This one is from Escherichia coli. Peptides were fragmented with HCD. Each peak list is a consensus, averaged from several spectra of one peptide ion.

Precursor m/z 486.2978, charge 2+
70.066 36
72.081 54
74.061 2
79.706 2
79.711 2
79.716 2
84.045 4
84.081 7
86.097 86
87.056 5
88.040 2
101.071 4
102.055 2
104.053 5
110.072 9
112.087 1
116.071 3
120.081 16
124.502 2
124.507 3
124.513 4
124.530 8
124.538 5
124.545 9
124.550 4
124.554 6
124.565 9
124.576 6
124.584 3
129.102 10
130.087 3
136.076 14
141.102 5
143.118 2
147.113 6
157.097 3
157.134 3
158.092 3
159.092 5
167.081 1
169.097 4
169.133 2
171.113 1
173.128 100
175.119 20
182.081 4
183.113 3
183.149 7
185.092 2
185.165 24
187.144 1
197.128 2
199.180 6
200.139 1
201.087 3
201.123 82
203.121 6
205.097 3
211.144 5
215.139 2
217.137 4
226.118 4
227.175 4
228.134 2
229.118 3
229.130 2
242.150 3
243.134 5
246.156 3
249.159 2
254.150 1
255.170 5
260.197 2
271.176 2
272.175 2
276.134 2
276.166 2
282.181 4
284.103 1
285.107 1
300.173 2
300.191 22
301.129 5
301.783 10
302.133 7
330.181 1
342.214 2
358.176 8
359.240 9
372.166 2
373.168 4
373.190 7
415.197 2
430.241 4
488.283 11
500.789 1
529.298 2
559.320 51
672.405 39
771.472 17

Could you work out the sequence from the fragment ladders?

The neutral mass calculated from the precursor m/z 486.2978 and charge 2+ is 970.581 Da.

y ions: C-terminus first, starting mass water plus a proton (19.018):
y1 175.119: +156.101 = R
y2 246.156: +71.037 = A
y3 359.240: +113.084 = L/I
y4 488.283: +129.043 = E
y5 559.320: +71.037 = A
y6 672.405: +113.085 = L/I
y7 771.472: +99.067 = V
Difference between MH+ and the last y ion: 200.12 = a gap that may be L/I + S, or T + V (this step gives no order)

b ladder as read from the N-terminus, with a proton (1.007) as the base:
b2 201.123: +200.116 = a gap that may be L/I + S, or T + V (this step gives no order)
b3 300.191: +99.068 = V

The steps fix [200.116]VLAELAR, where a mass stands for residues that they leave open. Mass does not tell L from I, so L stands for either.

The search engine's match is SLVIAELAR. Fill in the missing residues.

SL accounts for the 200.116 gap (calc. 200.116).
Its calculated mass is 970.581 Da, and the precursor gives 970.581.

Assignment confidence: 99%
Ion assignments: 173.128 (a2+), 86.097 (imm. L/I), 201.123 (b2+), 72.081 (imm. V), 559.320 (y5+), 672.405 (y6+), 300.191 (b3+), 175.119 (y1+), 771.472 (y7+), 488.283 (y4+), 359.240 (y3+), 243.134 (int EL), 84.045 (imm. E-H2O), 282.181 (b3-H2O+), 158.092 (y1-NH3+), 183.113 (b2-H2O+), 246.156 (y2+), 201.087 (int AE), 102.055 (imm. E), 229.130 (y2-NH3+), 342.214 (y3-NH3+), 215.139 (int EL-CO), 112.087 (imm. R-NH3)